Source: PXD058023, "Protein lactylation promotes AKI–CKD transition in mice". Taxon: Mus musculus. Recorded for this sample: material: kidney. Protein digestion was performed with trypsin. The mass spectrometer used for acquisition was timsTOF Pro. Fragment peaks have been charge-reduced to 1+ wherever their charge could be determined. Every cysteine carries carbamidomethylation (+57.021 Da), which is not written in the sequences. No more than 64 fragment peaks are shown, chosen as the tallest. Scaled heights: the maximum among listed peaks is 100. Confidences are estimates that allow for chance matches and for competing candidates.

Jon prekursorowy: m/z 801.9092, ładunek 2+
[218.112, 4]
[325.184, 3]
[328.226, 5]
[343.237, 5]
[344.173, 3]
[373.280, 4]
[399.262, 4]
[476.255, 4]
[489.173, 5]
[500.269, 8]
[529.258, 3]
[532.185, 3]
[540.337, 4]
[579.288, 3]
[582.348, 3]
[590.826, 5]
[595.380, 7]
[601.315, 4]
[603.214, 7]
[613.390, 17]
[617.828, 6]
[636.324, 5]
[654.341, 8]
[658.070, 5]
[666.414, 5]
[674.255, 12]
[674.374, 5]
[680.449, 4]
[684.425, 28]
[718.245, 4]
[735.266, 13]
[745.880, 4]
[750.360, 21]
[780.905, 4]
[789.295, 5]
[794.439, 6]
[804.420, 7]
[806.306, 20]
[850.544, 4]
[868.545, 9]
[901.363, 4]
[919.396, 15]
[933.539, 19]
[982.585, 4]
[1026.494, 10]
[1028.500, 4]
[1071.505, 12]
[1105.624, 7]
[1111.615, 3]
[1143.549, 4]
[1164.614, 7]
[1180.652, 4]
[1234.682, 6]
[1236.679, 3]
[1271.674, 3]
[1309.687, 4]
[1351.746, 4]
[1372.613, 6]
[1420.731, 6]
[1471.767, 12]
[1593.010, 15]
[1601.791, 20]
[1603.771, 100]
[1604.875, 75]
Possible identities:
  TLLAK[hydroxyisobutyryl]AIANECQAN (90%)
PTMs: hydroxyisobutyrylation on K5 | Elemental formula: C67H115N19O24S | Error: -2.8 ppm | Intensity explained: 25% | Bonds covered: 9 of 13 | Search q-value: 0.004 | Protein's organism: Mus musculus | Measured neutral mass: 1601.804 Da | Residues whose order the peaks leave open: T1-L3, Q12-N14
Peak assignments: 328.226 (b3); 399.262 (b4); 489.173 (internal ECQA); 595.380 (b5-18); 603.214 (y5-18); 613.390 (b5); 666.414 (b6-18); 684.425 (b6); 718.245 (y6-17); 735.266 (y6); 789.295 (y7-17); 806.306 (y7); 850.544 (b8-18); 868.545 (b8); 919.396 (y8); 982.585 (b9); 1111.615 (b10); 1271.674 (b11)